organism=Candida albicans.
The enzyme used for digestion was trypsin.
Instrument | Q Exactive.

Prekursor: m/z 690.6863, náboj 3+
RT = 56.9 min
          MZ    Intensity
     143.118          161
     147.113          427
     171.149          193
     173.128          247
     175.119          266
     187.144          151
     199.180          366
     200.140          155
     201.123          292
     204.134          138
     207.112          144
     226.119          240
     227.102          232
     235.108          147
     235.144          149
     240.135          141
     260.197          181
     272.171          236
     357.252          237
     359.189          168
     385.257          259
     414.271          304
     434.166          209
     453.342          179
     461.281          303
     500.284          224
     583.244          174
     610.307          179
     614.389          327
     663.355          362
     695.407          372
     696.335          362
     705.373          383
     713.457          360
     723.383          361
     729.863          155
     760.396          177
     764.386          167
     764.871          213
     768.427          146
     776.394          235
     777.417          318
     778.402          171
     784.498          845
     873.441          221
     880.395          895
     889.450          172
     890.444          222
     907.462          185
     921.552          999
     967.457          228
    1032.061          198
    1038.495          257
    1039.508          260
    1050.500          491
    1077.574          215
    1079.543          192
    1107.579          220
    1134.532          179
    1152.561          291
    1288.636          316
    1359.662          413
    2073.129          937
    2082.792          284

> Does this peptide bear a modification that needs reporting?
Yes. Reportable: carbamidomethylation on C14.

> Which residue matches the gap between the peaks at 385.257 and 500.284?
The gap equals 115.027 and corresponds to aspartate (D), which has a residue mass of 115.027.

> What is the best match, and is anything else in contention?
LNSGHTIPSIGLGC(+57.02)YDIPR 0.98

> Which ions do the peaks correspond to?
175.119 is y1; 200.140 is a2; 272.171 is y2; 385.257 is y3; 500.284 is y4; 663.355 is y5; 705.373 is b7-H2O; 723.383 is b7; 880.395 is y7; 889.450 is b9-H2O; 890.444 is b9-NH3; 907.462 is b9; 1050.500 is y9; 1077.574 is b11

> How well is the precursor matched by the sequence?
Since the calculated m/z is 690.6861, the error works out to +0.3 ppm.